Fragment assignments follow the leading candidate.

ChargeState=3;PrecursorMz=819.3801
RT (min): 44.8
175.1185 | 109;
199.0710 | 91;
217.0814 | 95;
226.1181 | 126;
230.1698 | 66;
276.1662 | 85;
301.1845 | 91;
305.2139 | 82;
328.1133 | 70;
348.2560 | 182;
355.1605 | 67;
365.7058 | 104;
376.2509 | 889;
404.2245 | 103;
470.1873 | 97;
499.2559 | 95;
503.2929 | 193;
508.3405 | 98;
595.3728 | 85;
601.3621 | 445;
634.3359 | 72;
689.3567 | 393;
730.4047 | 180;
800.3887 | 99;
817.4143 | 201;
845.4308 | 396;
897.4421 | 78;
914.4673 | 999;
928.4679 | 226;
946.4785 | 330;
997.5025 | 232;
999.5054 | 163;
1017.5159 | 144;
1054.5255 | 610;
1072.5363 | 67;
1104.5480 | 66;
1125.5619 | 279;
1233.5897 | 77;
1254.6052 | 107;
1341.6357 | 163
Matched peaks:
mz,ion
175.1185,y1
199.0710,int. DT-H2O
217.0814,int. DT
226.1181,int. PQ
276.1662,y2
305.2139,whole tag
348.2560,a1
355.1605,int. PQE
376.2509,b1
404.2245,y3
470.1873,int. PQED
499.2559,y9-H3PO4++
503.2929,y4
601.3621,b3
689.3567,y6
730.4047,b4
800.3887,y7-NH3
817.4143,y7
845.4308,b5
897.4421,y8-NH3
914.4673,y8
928.4679,b6-H2O
946.4785,b6
997.5025,y9-H3PO4
999.5054,b7-H2O
1017.5159,b7
1054.5255,y10-H3PO4
1104.5480,b8
1125.5619,y11-H3PO4
1233.5897,b9
1254.6052,y12-H3PO4
1341.6357,y13-H3PO4
Best match: [+304.2071]-APQEDTASEAGT[+79.9663]PQGEVQTR [99%]
Precursor mass error: -0.2 ppm
Matched intensity: 92%
Cleavages seen: 15 of 19
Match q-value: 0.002
Measured neutral mass: 2455.118 Da
Termini: one end was not made by the enzyme
Stretches of unproven order: P2-Q3, A10-T12, G15-E16

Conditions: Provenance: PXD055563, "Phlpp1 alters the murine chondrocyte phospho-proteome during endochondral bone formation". Sample organism: Mus musculus. Conditions of this sample: material: chondrocytes; extract: phosphopeptide enriched (Fe-NTA); fraction: 12. Proteins were proteolysed with trypsin. For these measurements the instrument was Orbitrap Fusion Lumos.